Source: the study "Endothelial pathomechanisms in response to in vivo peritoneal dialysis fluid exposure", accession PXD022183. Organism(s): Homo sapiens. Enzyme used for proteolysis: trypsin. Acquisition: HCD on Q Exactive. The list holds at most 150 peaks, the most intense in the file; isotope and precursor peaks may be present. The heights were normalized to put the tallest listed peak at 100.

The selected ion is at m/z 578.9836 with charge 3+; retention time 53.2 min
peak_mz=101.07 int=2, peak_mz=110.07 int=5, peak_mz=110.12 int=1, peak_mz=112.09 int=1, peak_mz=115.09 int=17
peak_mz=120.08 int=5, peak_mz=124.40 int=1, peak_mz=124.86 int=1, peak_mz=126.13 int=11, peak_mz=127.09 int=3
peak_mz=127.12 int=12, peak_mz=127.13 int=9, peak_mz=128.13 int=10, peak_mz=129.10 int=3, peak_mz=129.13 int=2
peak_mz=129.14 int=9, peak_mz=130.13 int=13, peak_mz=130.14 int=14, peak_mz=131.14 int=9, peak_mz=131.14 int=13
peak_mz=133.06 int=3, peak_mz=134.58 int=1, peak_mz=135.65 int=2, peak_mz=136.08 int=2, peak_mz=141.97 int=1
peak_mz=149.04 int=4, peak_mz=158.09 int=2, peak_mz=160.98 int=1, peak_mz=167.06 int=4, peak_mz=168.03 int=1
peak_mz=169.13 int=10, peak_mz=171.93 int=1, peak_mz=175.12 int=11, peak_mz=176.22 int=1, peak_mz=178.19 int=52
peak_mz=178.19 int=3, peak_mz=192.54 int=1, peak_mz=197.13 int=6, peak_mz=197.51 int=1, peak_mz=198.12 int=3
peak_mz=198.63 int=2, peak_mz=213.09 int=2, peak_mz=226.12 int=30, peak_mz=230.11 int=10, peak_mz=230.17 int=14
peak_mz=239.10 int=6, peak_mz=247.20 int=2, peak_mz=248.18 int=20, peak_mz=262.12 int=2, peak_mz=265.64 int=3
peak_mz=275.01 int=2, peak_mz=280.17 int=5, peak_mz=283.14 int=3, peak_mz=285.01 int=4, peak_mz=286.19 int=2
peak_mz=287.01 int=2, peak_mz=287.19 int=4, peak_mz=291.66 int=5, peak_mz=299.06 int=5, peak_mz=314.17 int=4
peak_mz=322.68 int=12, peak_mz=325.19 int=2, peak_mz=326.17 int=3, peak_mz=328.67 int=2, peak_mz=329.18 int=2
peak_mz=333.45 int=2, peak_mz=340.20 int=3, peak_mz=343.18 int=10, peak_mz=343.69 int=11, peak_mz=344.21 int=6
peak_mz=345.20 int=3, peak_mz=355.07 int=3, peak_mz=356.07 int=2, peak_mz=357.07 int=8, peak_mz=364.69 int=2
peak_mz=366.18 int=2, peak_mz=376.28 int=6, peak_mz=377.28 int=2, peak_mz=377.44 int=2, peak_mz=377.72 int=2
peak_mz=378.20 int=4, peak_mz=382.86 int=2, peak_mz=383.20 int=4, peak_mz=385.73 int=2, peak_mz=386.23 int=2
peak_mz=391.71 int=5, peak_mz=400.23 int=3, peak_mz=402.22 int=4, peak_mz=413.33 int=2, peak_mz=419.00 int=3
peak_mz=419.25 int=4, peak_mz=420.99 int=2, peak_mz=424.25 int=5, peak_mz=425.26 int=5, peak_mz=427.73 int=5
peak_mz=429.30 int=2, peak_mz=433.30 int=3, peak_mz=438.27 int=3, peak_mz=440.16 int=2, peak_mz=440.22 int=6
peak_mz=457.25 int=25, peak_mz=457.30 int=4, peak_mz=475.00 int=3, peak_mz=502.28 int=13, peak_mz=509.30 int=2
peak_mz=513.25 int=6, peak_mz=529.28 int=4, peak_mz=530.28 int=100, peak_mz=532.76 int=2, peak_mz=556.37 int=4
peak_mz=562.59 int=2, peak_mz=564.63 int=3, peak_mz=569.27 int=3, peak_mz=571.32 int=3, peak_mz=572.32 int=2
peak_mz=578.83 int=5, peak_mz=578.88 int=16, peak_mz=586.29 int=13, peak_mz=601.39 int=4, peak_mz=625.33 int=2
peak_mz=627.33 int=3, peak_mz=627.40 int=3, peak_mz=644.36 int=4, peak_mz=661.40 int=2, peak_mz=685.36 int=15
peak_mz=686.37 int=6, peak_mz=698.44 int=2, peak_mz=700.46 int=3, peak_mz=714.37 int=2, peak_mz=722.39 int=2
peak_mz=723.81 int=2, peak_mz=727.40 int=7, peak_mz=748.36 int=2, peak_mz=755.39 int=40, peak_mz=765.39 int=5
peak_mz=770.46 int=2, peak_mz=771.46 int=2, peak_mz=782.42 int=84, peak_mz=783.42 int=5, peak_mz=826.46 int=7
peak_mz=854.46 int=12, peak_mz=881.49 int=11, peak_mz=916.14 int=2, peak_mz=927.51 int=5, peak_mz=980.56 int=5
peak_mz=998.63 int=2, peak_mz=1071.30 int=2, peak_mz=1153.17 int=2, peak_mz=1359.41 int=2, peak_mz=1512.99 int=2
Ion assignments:
175.12 y1 +R
400.23 y3 +PQ
457.25 y4 +G
586.29 y5 +E
685.36 y6 +V
343.18 y6++
782.42 y7 +P
391.71 y7++
881.49 y8 +V
980.56 y9 +V
345.20 b1 +[TMT6plex]-D
402.22 b2 +G
530.28 b3 +Q
627.33 b4 +P
755.39 b5 +Q
854.46 b6 +V
158.09 y1-NH3
383.20 y3-NH3
440.22 y4-NH3
569.27 y5-NH3
765.39 y7-NH3
513.25 b3-NH3
502.28 a3
727.40 a5
826.46 a6
169.13 int VP-CO
197.13 int VP
198.12 int QP-CO
226.12 int QP
283.14 int GQP
325.19 int PQV
326.17 int PVE
424.25 int PQVV
101.07 immonium Q
112.09 immonium R-NH3
230.17 tag ion
126.13 reporter ion
127.12 reporter ion
127.13 reporter ion
128.13 reporter ion
129.13 reporter ion
129.14 reporter ion
130.13 reporter ion
130.14 reporter ion
131.14 reporter ion
131.14 reporter ion
686.37 y6 M+1
783.42 y7 M+1
Peptide call: [TMT6plex]-DGQPQVVPVEGPQR
Probability: 99%
Other contenders: n/a
Formula: C72[13C]4H124N21[15N]O24
Intensity explained: 60%
Cleavages seen: 12 of 13
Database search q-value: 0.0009
Protein match: Tenascin-X (TNXB, P22105)
Location: 1100-1113
Species: Homo sapiens
Order not fixed by the main ion series: P12-Q13